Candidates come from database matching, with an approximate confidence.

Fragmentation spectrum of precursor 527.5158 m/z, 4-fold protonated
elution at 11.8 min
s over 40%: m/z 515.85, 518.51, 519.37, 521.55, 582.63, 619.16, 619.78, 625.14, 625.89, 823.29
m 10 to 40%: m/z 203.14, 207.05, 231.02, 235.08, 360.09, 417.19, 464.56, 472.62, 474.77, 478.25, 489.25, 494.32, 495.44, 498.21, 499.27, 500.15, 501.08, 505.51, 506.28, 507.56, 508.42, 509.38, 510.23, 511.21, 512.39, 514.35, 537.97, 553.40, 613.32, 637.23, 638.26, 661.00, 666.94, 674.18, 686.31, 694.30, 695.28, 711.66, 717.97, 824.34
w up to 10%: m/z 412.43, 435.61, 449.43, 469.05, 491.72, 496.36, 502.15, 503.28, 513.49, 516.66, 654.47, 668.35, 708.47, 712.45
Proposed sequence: LLDM(+15.99)ADVAVYGVEVPGTEGR
Match confidence: probable, 90%
Modified residues: oxidation on M4
Molecular formula: C91H147N23O32S
Share of listed intensity explained: 8%
Backbone bonds with an ion: 2 of 19
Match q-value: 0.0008
Order not shown by the fragments: L1-M4, A5-G16, T17-R20
Identified fragments:
489.25 b4+
823.29 b16++
582.63 y11++ or b11++

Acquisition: Experimental condition: run type: standard; material: synthetic tryptic peptide pool. The instrument in this experiment was Orbitrap Fusion ETD; ions were fragmented by CID. Expect fragment mass errors of up to 0.5 m/z. The sample consists of synthetic peptides.